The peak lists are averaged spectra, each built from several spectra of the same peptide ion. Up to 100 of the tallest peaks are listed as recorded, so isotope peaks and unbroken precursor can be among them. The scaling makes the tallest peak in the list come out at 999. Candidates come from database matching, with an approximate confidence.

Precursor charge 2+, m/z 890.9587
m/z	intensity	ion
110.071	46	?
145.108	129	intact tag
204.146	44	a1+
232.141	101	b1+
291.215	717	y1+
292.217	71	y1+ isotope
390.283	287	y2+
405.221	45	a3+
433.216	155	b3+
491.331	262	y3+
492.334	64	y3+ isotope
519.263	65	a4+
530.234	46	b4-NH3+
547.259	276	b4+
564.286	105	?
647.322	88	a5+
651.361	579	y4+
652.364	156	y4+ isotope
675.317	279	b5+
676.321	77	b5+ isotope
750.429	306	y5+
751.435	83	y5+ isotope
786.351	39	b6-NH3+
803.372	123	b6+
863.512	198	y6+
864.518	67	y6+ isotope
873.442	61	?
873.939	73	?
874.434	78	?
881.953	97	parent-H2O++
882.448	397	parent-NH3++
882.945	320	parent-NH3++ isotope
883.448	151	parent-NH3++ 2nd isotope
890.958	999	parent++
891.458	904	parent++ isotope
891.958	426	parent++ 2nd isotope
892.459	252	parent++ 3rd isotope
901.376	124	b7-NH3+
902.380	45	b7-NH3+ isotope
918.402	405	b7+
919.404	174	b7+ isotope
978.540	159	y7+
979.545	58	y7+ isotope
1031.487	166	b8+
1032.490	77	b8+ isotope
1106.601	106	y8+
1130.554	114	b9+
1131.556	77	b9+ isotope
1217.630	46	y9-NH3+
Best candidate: [+144.1021]-SSNNQQDIVC[+57.0215]TVK[+144.1021]
Conf.: very strong
Close rivals: n/a
Modifications: an iTRAQ 4-plex tag on the N-terminus, carbamidomethylation on C10 and an iTRAQ 4-plex tag on K13
Molecular formula: C67[13C]6H125N21[15N]2O26S
Monoisotopic mass: 1779.9029 Da
Matched intensity: 96%
Bond coverage: 11 of 12
Protein: Merozoite surface protein P12 (PF12, C6KSX0)
Stretches of unproven order: S2-N3

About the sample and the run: The origin of the sample is Plasmodium falciparum. The spectra were recorded with HCD fragmentation.